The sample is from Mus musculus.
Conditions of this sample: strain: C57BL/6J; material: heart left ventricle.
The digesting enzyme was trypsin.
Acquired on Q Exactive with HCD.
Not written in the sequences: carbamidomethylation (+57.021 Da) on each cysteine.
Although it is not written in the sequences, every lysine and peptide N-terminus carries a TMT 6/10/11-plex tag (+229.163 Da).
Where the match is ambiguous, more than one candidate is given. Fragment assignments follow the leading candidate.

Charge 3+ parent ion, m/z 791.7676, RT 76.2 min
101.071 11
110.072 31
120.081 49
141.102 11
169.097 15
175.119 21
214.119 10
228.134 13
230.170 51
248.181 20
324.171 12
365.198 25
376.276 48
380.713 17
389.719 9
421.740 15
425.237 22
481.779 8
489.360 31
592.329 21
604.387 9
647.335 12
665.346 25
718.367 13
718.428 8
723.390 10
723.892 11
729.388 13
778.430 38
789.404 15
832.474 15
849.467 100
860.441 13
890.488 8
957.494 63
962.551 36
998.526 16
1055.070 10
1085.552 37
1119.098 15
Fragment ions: 175.119 y1 +R, 718.367 y7, 789.404 y8 +A, 860.441 y9 +A, 957.494 y10 +P, 1085.552 y12 +GA, 665.346 b4, 778.430 b5 +L, 849.467 b6 +A, 962.551 b7 +I, 647.335 b4-H2O, 141.102 int AP-CO, 169.097 int AP, 214.119 int NV, 228.134 int LN, 120.081 imm. F, 230.170 tag ion
Peptide: SNFSLAILNVGAPAAGMNAAVR, 90%
PTMs: only the fixed ones
Calculated mass: 2372.2837 Da
Share of listed intensity explained: 58%
Cleavages seen: 10 of 21
Protein match: ATP-dependent 6-phosphofructokinase, liver type (Pfkl, P12382)
Species: Mus musculus
Order taken from the database: S1-S4, L8-V10, G11-A12, G16-V21